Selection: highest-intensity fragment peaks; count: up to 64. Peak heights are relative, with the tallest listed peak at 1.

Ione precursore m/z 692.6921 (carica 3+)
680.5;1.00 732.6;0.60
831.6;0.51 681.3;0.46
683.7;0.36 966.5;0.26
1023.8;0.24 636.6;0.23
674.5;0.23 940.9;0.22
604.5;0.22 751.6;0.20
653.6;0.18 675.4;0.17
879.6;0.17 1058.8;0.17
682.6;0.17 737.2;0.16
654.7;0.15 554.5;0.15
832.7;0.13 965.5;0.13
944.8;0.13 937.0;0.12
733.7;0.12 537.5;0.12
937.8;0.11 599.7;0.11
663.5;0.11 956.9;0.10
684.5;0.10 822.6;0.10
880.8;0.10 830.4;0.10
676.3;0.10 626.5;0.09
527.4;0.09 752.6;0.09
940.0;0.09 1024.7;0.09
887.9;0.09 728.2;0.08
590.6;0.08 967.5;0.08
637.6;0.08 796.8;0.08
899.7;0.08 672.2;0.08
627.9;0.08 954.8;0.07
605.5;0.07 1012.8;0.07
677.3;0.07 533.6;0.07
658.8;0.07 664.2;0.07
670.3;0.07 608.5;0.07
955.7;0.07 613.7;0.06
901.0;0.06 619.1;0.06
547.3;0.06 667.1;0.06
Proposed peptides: {"EKPVTGTAVAVGSGAFGEDGVK": "99%"}
Modified residues: none
Molecular formula: C90H146N24O32
Mass error: +0.5 ppm
Intensity explained: 25%
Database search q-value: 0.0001
Order not fixed by the main ion series: E1-T7, A8-A10, V11-G12, G17-E18, G20-K22
Peak identities: 527.4 -> b11++ or a5; 537.5 -> b5-H2O; 599.7 -> b13++; 604.5 -> y6; 605.5 -> y6 M+1; 619.1 -> b14-H2O++; 663.5 -> b15++; 682.6 -> y15++; 728.2 -> b16-H2O++; 737.2 -> b16++; 751.6 -> y7; 752.6 -> y7 M+1; 822.6 -> y8; 830.4 -> b18++; 879.6 -> y9; 880.8 -> y9 M+1; 887.9 -> b19++; 954.8 -> b10; 966.5 -> y10; 967.5 -> y10 M+1

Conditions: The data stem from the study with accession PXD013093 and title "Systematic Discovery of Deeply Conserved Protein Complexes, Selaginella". Origin (species): Selaginella moellendorffii. Enzyme used for proteolysis: trypsin. The measurements were made on Orbitrap Fusion Lumos. Fragment tolerance: 0.5 m/z.